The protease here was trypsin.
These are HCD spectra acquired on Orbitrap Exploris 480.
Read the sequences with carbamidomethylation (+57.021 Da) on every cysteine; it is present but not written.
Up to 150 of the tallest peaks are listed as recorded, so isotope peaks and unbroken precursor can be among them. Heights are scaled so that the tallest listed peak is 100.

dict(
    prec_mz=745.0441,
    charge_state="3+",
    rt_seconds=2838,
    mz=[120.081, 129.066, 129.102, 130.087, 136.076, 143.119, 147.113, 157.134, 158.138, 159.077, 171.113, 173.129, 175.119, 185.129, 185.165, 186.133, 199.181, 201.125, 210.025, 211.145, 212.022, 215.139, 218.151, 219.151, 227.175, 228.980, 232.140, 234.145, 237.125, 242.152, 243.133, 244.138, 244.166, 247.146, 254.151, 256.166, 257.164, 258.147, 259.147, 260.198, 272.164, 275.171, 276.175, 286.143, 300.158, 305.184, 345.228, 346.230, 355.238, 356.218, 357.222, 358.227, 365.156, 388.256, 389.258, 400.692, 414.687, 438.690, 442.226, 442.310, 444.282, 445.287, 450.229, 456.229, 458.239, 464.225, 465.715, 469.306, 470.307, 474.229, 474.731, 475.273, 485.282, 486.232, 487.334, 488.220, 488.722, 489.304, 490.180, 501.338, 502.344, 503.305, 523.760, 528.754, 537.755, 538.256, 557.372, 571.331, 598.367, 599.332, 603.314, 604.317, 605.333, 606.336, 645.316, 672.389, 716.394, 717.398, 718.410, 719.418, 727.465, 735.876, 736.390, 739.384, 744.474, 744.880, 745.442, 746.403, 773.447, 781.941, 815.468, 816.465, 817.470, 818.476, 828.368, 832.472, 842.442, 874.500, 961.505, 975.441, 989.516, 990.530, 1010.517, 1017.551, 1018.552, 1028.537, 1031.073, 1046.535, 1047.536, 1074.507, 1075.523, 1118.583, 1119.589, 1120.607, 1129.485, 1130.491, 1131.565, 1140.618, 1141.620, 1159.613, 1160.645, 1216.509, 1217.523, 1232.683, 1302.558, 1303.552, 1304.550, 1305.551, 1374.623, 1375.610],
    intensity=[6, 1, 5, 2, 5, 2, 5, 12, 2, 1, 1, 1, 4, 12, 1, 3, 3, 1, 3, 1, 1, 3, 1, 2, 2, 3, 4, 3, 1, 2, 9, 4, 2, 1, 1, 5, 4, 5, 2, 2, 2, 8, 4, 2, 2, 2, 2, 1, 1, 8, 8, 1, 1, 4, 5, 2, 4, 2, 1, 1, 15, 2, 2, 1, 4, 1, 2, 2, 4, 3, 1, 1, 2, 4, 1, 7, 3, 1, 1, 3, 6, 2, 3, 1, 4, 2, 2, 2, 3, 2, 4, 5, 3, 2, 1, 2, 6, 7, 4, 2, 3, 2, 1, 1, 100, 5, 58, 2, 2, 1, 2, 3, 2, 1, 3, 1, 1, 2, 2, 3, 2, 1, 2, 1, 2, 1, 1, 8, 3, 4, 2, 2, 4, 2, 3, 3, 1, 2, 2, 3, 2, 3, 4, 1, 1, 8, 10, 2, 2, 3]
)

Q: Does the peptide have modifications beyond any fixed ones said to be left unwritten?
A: Reportable modification: yes; oxidation on M1.

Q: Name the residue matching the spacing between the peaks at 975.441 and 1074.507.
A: Observed 99.066, residue mass 99.068, matched to valine (V).

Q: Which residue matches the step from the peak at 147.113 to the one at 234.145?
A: The distance between the peaks is 87.032, which fits the residue mass of serine (S), 87.032.

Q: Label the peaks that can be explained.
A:
147.113  y(1) +K
234.145  y(2) +S
444.282  y(4) +PI
557.372  y(5) +I
672.389  y(6) +D
773.447  y(7) +T
874.500  y(8) +T
989.516  y(9) +D
1046.535  y(10) +G
1159.613  y(11) +I
365.156  b(6)(2+)
828.368  b(7) +V
414.687  b(7)(2+)
975.441  b(8) +F
488.220  b(8)(2+)
1074.507  b(9) +V
537.755  b(9)(2+)
129.102  y(1)-H2O
130.087  y(1)-NH3
1028.537  y(10)-H2O
1141.620  y(11)-H2O
464.225  b(4)-CH4SO
528.754  b(9)-H2O(2+)
286.143  int IGD
120.081  imm(F)
445.287  y(4)+i
488.722  b(8)(2+)+i
538.256  b(9)(2+)+i
1047.536  y(10)+i

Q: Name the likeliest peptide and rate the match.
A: M[+15.9949]KDHSNVFVIGDTTDIPISK, probability 0.99

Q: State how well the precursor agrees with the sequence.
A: The calculated m/z comes out at 745.0438, for an error of +0.4 ppm.

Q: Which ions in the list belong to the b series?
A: b6, b7, b8 and b9.

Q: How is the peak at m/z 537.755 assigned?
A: That peak, m/z 537.755, is b(9)(2+): the first 9 residues (MKDHSNVFV), charge 2+.